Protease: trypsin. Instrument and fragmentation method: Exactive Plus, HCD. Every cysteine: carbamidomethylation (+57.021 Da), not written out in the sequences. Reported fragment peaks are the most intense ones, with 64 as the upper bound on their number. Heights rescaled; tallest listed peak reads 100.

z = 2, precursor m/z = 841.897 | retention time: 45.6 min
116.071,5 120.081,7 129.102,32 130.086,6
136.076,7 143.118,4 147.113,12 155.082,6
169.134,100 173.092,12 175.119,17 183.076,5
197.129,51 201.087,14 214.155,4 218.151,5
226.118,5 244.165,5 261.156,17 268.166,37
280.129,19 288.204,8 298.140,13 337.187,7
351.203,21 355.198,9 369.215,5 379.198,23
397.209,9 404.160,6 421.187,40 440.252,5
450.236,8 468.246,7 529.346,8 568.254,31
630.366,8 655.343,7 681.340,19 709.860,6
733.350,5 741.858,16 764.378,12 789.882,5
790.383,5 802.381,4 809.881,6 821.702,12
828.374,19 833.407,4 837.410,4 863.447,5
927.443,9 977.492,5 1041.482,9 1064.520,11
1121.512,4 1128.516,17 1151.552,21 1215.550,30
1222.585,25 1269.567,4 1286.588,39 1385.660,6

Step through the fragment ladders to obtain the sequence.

The neutral mass calculated from the precursor m/z 841.897 and charge 2+ is 1681.779 Da.

Stepping through the y ions from the C-terminus, beginning from water plus a proton (19.018):
y1 147.113: +128.095 = K
y2 261.156: +114.043 = N
y3 421.187: +160.031 = C(+57.02)
y4 568.254: +147.067 = F
y5 681.340: +113.086 = L/I
y6 828.374: +147.034 = M(+15.99)
y7 927.443: +99.069 = V
y8 1041.482: +114.039 = N
y9 1128.516: +87.034 = S
y10 1215.550: +87.034 = S
y11 1286.588: +71.038 = A
y12 1385.660: +99.072 = V
MH+ exceeds the last y ion by 297.13, corresponding to a gap of unknown composition

b ladder (N-terminus first), start = proton (1.007):
b2 201.087: +200.080 = a gap that fits A + E (order open)
b3 298.140: +97.053 = P
b4 397.209: +99.069 = V
b5 468.246: +71.037 = A

These singly charged ions give only part of the sequence: [200.080 Da]PVASSNVM[+15.9949]LFCNK. Each L may be isoleucine.

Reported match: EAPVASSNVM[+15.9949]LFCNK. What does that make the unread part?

200.080: EA, 200.080 by calculation
Whole peptide: calculated 1681.780 Da, measured 1681.779.

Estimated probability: 99%
Fragment ions: 147.113 [y1], 261.156 [y2], 421.187 [y3], 568.254 [y4], 681.340 [y5], 828.374 [y6], 927.443 [y7], 1041.482 [y8], 1128.516 [y9], 1215.550 [y10], 1286.588 [y11], 1385.660 [y12], 741.858 [y13^2+], 201.087 [b2], 298.140 [b3], 397.209 [b4], 468.246 [b5], 129.102 [y1-18], 130.086 [y1-17], 404.160 [y3-17], 764.378 [y6-64], 863.447 [y7-64], 977.492 [y8-64], 1064.520 [y9-64], 1151.552 [y10-64], 1222.585 [y11-64], 1269.567 [y11-17], 709.860 [y13-64^2+], 733.350 [y13-17^2+], 183.076 [b2-18], 280.129 [b3-18], 379.198 [b4-18], 450.236 [b5-18], 837.410 [b9-18], 173.092 [a2], 369.215 [a4], 440.252 [a5], 169.134 [internal-PV-28], 197.129 [internal-PV], 268.166 [internal-APV], 355.198 [internal-PVAS], 120.081 [imm. F]